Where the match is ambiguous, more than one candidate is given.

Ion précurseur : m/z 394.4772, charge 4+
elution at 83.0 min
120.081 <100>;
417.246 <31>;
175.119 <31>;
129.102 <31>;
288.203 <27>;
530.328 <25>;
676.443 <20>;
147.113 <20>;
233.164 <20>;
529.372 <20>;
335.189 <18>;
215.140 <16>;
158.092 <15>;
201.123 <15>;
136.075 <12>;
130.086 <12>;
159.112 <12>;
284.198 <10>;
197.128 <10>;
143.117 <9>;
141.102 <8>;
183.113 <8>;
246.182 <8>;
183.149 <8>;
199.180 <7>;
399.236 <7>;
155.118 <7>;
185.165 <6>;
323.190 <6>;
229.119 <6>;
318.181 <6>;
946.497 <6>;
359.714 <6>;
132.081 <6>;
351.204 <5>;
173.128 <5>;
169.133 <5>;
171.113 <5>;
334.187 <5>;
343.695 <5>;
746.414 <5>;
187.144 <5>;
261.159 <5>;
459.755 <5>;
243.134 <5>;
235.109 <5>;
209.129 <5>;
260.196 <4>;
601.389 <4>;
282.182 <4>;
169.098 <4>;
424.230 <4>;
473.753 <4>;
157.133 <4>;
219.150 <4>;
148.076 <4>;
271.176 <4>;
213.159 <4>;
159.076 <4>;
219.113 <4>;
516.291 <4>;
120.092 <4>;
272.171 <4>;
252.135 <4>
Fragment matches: 175.119 y1, 288.203 y2, 417.246 y3, 209.129 y3++, 530.328 y4, 746.414 b7, 946.497 b9, 473.753 b9++, 158.092 y1-NH3, 271.176 y2-NH3, 399.236 y3-H2O, 169.098 b2-NH3, 284.198 internal AVL, 120.081 Imm-F
Matches:
1) KGGKEFVEAVLELR | 90%
PTMs: none
Molecular formula: C71H119N19O21
Precursor mass error: -2.0 ppm
Backbone bonds with an ion: 6 of 13
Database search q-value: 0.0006
Source protein: Core histone macro-H2A.1 (MACROH2A1, O75367)
Stretches of unproven order: K1-V7, E8-A9

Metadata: In terms of species, the sample is from Homo sapiens. Sample details: strain: HEK293T; material: cells; genotype: empty vector; medium: DMEM with 10% fetal bovine serum; time: 48 h after transfection. enzyme=trypsin. Tandem mass spectra were obtained on Q Exactive by means of HCD fragmentation.